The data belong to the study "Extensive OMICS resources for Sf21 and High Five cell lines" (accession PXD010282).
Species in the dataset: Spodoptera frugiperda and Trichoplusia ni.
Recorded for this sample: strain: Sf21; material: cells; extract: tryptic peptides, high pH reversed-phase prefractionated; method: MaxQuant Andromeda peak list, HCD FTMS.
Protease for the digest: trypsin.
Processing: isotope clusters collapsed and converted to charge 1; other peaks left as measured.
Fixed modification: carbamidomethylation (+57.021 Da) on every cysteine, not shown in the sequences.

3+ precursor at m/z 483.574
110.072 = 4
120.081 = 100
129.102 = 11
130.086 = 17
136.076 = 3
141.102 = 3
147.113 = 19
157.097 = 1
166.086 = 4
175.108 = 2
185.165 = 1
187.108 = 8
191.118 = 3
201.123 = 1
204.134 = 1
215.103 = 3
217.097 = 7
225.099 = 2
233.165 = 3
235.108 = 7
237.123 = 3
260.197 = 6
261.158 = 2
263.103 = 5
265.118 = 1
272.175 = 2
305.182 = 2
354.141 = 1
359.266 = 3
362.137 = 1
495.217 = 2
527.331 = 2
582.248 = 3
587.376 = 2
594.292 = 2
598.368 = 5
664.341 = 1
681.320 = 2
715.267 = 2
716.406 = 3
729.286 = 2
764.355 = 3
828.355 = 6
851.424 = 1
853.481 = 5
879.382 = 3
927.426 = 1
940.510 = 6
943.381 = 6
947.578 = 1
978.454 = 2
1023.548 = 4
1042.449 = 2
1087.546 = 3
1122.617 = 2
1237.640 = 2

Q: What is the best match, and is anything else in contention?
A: FDVM[Oxidation]SHELDVIK [99%]

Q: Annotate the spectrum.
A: [(110.072, "immonium H"), (120.081, "immonium F"), (129.102, "y1-H2O"), (130.086, "y1-NH3"), (147.113, "y1"), (187.108, "int DV-CO"), (215.103, "int DV"), (225.099, "int SH"), (235.108, "a2"), (260.197, "y2"), (263.103, "b2"), (354.141, "int SHE"), (359.266, "y3"), (362.137, "int DVM[Oxidation]"), (495.217, "int HELD"), (587.376, "y5"), (853.481, "y7"), (940.510, "y8"), (1023.548, "y9-CH4SO"), (1087.546, "y9"), (1122.617, "y10-CH4SO"), (1237.640, "y11-CH4SO")]

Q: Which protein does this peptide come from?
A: Structural maintenance of chromosomes protein (LOC118275639, A0A9R0DDT6, Spodoptera frugiperda), residues 716 to 727.

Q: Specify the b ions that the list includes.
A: b2.